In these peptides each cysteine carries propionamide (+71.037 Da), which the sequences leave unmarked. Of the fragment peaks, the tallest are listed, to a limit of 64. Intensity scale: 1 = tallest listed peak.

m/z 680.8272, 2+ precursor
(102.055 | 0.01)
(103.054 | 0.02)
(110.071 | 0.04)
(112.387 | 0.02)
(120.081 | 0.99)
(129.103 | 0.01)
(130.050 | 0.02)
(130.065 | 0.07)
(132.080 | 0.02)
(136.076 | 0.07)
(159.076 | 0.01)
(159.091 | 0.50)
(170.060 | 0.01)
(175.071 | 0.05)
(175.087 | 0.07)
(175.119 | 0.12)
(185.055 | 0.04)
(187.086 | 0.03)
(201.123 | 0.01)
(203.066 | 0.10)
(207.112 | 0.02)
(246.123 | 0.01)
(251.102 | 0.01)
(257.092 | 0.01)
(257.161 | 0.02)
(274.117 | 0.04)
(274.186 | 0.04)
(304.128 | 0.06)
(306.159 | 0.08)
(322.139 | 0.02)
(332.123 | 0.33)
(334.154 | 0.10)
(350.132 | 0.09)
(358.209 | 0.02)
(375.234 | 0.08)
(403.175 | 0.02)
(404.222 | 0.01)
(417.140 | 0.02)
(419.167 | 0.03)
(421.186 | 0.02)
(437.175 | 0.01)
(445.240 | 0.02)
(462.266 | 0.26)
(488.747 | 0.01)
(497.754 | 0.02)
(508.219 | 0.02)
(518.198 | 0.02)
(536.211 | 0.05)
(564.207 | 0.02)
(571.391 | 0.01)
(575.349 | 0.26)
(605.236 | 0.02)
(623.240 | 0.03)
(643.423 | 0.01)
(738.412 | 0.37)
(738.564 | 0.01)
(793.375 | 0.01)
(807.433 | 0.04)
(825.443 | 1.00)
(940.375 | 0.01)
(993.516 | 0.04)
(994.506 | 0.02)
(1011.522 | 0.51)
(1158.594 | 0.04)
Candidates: {"DSFWSYLSTVR": "99%"}
Modified residues: none
Elemental formula: C63H89N15O19
Calculated monoisotopic mass: 1359.6459 Da
Share of listed intensity explained: 90%
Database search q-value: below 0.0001
Protein's organism: Bos taurus
Observed mass: 1359.640 Da
Order taken from the database: D1-S2
Peak identities:
* 120.081 = imm F
* 136.076 = imm Y
* 159.091 = imm W
* 175.071 = a2
* 175.119 = y1
* 185.055 = b2-H2O
* 201.123 = internal LS
* 203.066 = b2
* 246.123 = internal WS-CO
* 251.102 = internal SY
* 257.161 = y2-NH3
* 274.117 = internal WS
* 274.186 = y2
* 306.159 = internal FW-CO
* 322.139 = a3
* 332.123 = b3-H2O
* 334.154 = internal FW
* 350.132 = b3
* 358.209 = y3-NH3
* 375.234 = y3
* 403.175 = internal SFW-H2O
* 404.222 = y7-H2O++
* 421.186 = internal SFW
* 445.240 = y4-NH3
* 462.266 = y4
* 497.754 = y8-NH3++
* 508.219 = a4
* 518.198 = b4-H2O
* 536.211 = b4
* 575.349 = y5
* 605.236 = b5-H2O
* 623.240 = b5
* 738.412 = y6
* 807.433 = y7-H2O
* 825.443 = y7
* 993.516 = y8-H2O
* 1011.522 = y8
* 1158.594 = y9

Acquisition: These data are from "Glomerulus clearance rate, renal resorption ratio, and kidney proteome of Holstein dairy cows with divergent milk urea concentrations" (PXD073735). Organism: Bos taurus. Experimental condition: strain: German Holstein; material: kidney cortex and medulla; medium: total mixed ration, 15% crude protein. Protease: trypsin. Spectra from Q Exactive HF.